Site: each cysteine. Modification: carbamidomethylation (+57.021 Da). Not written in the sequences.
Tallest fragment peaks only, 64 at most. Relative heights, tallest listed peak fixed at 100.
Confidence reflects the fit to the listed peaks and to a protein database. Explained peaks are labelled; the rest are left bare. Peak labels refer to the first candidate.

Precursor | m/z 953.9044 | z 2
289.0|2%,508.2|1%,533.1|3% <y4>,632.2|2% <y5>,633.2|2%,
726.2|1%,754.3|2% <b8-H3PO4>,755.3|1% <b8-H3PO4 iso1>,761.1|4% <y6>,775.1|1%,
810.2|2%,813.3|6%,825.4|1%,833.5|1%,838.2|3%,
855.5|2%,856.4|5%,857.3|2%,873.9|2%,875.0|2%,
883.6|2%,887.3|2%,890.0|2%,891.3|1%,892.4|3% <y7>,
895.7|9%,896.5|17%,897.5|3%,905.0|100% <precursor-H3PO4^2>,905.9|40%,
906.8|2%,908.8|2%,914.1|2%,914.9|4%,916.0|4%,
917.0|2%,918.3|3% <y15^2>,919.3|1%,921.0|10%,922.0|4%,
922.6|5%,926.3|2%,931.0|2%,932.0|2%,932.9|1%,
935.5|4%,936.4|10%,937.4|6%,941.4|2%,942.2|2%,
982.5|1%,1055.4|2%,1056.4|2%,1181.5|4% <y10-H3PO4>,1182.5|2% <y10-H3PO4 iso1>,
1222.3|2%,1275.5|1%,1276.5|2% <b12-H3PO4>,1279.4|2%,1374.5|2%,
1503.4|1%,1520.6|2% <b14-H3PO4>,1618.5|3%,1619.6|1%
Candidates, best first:
1) AAQQTKGS(ph)YMEVEDNR (98%)
Chemical formula: C74H120N23O32PS
Monoisotopic mass: 1905.7928 Da
Mass error: +0.8 ppm
Bonds covered: 5 of 15
Organism: Mus musculus

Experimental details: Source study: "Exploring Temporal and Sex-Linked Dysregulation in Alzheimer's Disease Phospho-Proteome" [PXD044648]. Species of origin: Mus musculus. Peptides were generated by digestion with trypsin. Data were collected with CID fragmentation on LTQ Orbitrap Elite. Fragment tolerance: 0.5 m/z.